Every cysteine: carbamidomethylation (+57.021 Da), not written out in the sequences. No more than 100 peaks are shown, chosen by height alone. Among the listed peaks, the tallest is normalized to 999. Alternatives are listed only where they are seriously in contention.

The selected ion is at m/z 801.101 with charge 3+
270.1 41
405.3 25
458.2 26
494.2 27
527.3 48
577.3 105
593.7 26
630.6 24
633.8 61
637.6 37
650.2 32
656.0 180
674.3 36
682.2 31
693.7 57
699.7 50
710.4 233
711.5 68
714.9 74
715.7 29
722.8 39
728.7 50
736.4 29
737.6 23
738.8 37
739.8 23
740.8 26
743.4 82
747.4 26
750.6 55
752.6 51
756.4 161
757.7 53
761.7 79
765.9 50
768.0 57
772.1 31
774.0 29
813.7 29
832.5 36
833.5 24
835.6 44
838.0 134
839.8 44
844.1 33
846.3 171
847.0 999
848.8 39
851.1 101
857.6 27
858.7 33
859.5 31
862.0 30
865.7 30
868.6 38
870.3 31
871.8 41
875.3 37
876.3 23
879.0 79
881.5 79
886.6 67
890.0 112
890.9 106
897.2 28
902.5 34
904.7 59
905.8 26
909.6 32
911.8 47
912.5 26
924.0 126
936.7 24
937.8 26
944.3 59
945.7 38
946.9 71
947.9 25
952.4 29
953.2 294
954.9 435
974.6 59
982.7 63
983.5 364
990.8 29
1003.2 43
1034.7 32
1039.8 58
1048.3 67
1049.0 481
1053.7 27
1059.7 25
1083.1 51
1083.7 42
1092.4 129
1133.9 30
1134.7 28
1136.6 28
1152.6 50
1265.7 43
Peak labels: b15^2 847.0, b19^2 1049.0, b17^2 954.9, b18^2 983.5, y7 or y14^2 710.4, b18^3 656.0, b21-H2O^3 or b21-NH3^3 756.4, b15-NH3^2 or b15-H2O^2 838.0, b20^2 1092.4, y17^2 or b16^2 890.0, b10^2 577.3, b10 1152.6, b7 835.6, b11 1265.7, b6 736.4, y5 494.2, b9 1053.7
Proposed peptide: EISRHIVFAVLKQAVSEGMSTV (prob. 99%)
Molecular formula: C106H177N29O32S | Theoretical neutral mass: 2400.2835 Da | Bonds covered: 10 of 21 | Neutral mass: 2400.281 Da

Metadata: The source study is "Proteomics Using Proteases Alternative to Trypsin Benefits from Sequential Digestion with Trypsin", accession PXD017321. The material is from Schizosaccharomyces pombe OY26. Instrument: LTQ Orbitrap Elite (fragmentation by CID). Fragment m/z values are accurate only to about 0.5.